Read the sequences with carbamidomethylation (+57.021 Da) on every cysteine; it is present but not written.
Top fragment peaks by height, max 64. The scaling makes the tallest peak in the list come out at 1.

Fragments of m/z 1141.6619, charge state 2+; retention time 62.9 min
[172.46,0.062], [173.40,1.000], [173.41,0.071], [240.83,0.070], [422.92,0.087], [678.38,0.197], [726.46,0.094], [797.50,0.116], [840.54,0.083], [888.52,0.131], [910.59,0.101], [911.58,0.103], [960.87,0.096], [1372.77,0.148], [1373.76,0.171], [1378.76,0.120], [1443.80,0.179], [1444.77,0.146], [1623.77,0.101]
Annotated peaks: 678.38 y(6) | 888.52 y(8) | 1372.77 y(12) | 1443.80 y(13) | 726.46 b(7) | 910.59 b(9) | 911.58 b(9) 13C
Sequence: LIPLFAALALQDQPLPLYASK
Assignment confidence: 90%
Precursor mass error: +0.3 ppm
Bond coverage: 5 of 20
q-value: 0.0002
Measured neutral mass: 2281.309 Da
Residues the ladder does not order: L1-A7, L10-Q13, P14-L15, P16-K21

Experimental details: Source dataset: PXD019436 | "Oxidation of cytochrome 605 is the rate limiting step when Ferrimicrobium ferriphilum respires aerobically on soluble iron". The sample analysed here came from Ferrimicrobium acidiphilum DSM 19497. Proteins were digested with trypsin. Instrument: Orbitrap Fusion, HCD.